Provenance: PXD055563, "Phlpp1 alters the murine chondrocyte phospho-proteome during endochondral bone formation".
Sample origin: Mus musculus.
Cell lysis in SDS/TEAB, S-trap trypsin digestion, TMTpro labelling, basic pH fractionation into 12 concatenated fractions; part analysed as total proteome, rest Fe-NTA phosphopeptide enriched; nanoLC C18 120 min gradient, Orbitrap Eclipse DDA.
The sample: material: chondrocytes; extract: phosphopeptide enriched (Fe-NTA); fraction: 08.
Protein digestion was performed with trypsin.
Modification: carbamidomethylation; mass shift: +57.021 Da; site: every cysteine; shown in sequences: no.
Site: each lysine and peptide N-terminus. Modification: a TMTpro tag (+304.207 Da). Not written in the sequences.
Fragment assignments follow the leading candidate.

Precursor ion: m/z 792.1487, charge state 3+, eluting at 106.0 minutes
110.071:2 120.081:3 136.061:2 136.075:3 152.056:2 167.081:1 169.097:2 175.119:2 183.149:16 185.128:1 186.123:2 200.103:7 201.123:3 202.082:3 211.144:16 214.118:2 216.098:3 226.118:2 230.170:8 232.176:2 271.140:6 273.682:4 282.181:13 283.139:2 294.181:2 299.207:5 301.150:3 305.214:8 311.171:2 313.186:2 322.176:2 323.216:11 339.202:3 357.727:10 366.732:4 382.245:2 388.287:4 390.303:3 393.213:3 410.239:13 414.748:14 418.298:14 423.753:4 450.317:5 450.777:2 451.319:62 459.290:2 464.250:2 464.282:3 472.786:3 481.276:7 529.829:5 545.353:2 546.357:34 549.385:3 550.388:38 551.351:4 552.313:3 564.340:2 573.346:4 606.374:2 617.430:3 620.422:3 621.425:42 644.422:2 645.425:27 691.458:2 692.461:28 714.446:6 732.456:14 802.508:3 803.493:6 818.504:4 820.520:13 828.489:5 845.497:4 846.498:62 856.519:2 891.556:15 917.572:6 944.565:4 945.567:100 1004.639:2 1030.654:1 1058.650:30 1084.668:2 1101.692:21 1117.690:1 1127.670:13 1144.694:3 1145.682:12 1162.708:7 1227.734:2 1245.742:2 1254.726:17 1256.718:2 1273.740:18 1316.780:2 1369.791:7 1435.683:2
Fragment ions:
y1 +K 451.319
y2 +V 550.388
y3 +A 621.425
y4 +A 692.461
y5 +Q 820.520
y6 +A 891.556
y7 +L 1004.639
y8 +P 1101.692
y8++ 551.351
y10 +SQ 1316.780
b1 +L 418.298
b2 +Q 546.357
b3 +V 645.425
b4 +S 732.456
b5 +N 846.498
b6 +V 945.567
b7 +L 1058.650
b8 +S 1145.682
b9 +Q 1273.740
y5-NH3 803.493
y8-NH3 1084.668
b4-H2O 714.446
b5-H2O 828.489
b8-H2O 1127.670
b9-NH3 1256.718
a1 390.303
a3 617.430
a5 818.504
a6 917.572
a7 1030.654
a8 1117.690
a9 1245.742
PL-CO internal 183.149
LA internal 185.128
NV-CO internal 186.123
AQ internal 200.103
LS internal 201.123
SN internal 202.082
PL internal 211.144
NV internal 214.118
SQ internal 216.098
QP internal 226.118
AQA internal 271.140
PLA internal 282.181
VSN-H2O internal 283.139
VSN internal 301.150
LAQ internal 313.186
QPL internal 339.202
QPLA internal 410.239
PLAQA internal 481.276
PLAQAA internal 552.313
intact tag 305.214
Candidates, best first:
* LQVSNVLSQPLAQAAVK (99%)
Calculated mass: 2373.4241 Da
Precursor error: +0.1 ppm
Share of listed intensity explained: 79%
Bond coverage: 16 of 16
Protein: Dolichyl-diphosphooligosaccharide--protein glycosyltransferase subunit 2 (Rpn2, Q9DBG6)
Residues: 290-306
Species: Mus musculus
Measured neutral mass: 2373.424 Da